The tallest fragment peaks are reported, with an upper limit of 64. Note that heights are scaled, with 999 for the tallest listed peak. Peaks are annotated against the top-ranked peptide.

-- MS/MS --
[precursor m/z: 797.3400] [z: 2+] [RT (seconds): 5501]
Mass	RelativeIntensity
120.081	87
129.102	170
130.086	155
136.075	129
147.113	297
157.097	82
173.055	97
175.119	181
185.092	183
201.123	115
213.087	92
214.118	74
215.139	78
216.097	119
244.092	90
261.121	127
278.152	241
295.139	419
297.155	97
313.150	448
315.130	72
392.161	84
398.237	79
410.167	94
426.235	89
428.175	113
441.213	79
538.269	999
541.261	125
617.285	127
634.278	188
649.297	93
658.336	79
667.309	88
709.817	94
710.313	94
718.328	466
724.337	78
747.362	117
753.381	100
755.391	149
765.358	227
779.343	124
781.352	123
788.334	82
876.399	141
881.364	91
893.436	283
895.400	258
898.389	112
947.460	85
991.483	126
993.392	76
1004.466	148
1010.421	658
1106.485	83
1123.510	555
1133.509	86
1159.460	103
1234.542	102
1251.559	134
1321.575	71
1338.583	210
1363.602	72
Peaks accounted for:
y1 +K: 147.113
y2 +M: 278.152
y3 +Y: 441.213
y4 +P: 538.269
y5 +E: 667.309
y6 +N: 781.352
y7 +N: 895.400
y8 +D: 1010.421
y9 +I: 1123.510
y10 +Q: 1251.559
y11 +S: 1338.583
y12 2+ +P: 718.328
y1-H2O: 129.102
y1-NH3: 130.086
y5-H2O: 649.297
y8-NH3: 993.392
y9-NH3: 1106.485
y10-NH3: 1234.542
y10-H2O 2+: 617.285
y11-NH3: 1321.575
y12-NH3 2+: 709.817
a3: 315.130
parent-H2O 2+: 788.334
int. PS-CO: 157.097
int. PS: 185.092
int. SQ: 216.097
int. NE: 244.092
int. PY: 261.121
int. PSQ-H2O: 295.139
int. PSQ: 313.150
int. PYM: 392.161
int. PSQI: 426.235
int. PSQID: 541.261
imm(Y): 136.075
y12-NH3 2+ 13C: 710.313
Sequence: [Carbamyl]-DPSQIDNNEPYMK, secure, 99%
Modified residues: carbamylation on the N-terminus
Theoretical neutral mass: 1592.6777 Da
Explained intensity: 68%
Backbone bonds with an ion: 12 of 12
Species: Homo sapiens

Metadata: The sample under study is from Homo sapiens. Conditions of this sample: run type: fraction series; strain: HEK293; material: cells; dose: 250 µg peptide; fraction: 01. Digestion enzyme: trypsin. Note that fragmentation was by HCD.